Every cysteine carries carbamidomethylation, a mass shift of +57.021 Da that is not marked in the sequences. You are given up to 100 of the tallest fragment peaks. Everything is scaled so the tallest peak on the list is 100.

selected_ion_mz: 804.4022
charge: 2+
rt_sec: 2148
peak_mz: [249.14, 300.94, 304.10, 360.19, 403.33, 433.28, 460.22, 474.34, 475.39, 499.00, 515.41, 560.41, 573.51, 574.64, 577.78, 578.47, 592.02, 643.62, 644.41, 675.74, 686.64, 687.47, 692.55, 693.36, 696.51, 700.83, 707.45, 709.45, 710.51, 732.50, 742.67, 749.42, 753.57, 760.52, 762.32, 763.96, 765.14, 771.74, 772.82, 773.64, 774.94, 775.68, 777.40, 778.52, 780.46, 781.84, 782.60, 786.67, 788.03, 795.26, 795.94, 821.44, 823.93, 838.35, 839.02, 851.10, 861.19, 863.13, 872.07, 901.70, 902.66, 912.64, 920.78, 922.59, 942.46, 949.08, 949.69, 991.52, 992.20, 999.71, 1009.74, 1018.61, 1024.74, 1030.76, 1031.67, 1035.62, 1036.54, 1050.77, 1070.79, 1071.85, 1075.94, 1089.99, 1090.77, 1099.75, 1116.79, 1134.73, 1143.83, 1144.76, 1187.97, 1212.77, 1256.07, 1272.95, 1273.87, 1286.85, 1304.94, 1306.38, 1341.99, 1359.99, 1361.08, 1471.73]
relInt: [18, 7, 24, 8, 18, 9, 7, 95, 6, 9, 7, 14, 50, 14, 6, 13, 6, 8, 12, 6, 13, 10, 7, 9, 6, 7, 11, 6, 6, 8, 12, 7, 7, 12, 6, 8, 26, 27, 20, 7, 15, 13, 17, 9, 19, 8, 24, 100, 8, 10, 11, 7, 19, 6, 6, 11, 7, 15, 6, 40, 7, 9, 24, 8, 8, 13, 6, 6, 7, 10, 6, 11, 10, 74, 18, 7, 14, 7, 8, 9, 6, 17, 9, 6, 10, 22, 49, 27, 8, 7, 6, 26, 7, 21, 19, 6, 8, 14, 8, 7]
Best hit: M(ox)TSEIETNIVAVER (0.99)
Modified residues: oxidation on M1
Formula: C66H114N18O26S
Calculated mass: 1606.7872 Da
Precursor error: +1.6 ppm
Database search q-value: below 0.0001
Order not fixed by the main ion series: M1-T2, T7-N8, E13-R14
Interpreted peaks:
249.14	b(2)
304.10	y(2)
403.33	y(3)
474.34	y(4)
475.39	y(4) isotope
560.41	b(5)-H2O
573.51	y(5)
574.64	y(5) isotope
578.47	b(5)
686.64	y(6)
707.45	b(6)
782.60	y(7)-H2O
901.70	y(8)
902.66	y(8) isotope
922.59	b(8)
1018.61	b(9)-NH3
1030.76	y(9)
1031.67	y(9) isotope
1035.62	b(9)
1116.79	b(10)-H2O
1134.73	b(10)
1143.83	y(10)
1144.76	y(10) isotope
1272.95	y(11)
1273.87	y(11) isotope
1286.85	b(12)-H2O
1304.94	b(12)
1341.99	y(12)-H2O
1359.99	y(12)
1361.08	y(12) isotope

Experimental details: Source organism: Canis lupus familiaris. Recorded for this sample: treatment: GST-galectin 8 pull-down; extract: apical biotinylation and two-step affinity purification. The protein sample was treated with trypsin for digestion. Fragmentation was carried out by CID, with LTQ Orbitrap Elite as the instrument. MS2 resolution: low (0.5 m/z tolerance).